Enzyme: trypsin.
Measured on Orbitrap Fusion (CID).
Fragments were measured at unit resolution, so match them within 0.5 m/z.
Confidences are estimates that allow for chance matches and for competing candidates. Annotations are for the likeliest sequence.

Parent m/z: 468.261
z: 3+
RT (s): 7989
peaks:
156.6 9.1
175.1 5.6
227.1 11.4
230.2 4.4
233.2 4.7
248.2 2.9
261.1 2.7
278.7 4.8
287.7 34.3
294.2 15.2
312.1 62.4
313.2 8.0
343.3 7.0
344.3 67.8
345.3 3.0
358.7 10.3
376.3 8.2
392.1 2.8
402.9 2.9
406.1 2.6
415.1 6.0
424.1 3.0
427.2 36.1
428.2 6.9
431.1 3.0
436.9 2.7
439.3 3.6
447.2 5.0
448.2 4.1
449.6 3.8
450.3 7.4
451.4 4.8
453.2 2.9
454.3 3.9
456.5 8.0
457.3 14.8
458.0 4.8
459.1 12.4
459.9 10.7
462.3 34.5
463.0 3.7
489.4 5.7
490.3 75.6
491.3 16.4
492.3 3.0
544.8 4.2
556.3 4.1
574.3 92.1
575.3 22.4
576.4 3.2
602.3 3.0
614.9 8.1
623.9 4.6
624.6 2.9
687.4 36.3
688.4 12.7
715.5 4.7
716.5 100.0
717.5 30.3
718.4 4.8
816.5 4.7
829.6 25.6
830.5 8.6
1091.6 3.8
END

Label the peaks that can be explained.
156.6 -> y2 2+ | 175.1 -> y1 | 278.7 -> y4-H2O 2+ | 287.7 -> y4 2+ | 294.2 -> y2-H2O or b3 2+ | 312.1 -> y2 | 343.3 -> b1 | 344.3 -> y5 2+ | 358.7 -> b4 2+ | 427.2 -> y3 | 428.2 -> y3 iso1 | 457.3 -> y7 2+ | 490.3 -> b2 | 491.3 -> b2 iso1 | 556.3 -> y4-H2O | 574.3 -> y4 | 575.3 -> y4 iso1 | 614.9 -> b8 2+ | 687.4 -> y5 | 688.4 -> y5 iso1 | 716.5 -> b4 | 717.5 -> b4 iso1 | 816.5 -> y6 | 829.6 -> b5 | 830.5 -> b5 iso1 | 1091.6 -> b7

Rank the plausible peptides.
[+229.1629]-LFPELFDHR
Conf.: 99%

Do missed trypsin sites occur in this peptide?
Zero.

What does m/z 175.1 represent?
m/z 175.1: y1, the last residue (R), charge 1+.

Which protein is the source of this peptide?
BEN domain-containing protein 3 (BEND3, Q5T5X7), residues 418 to 426.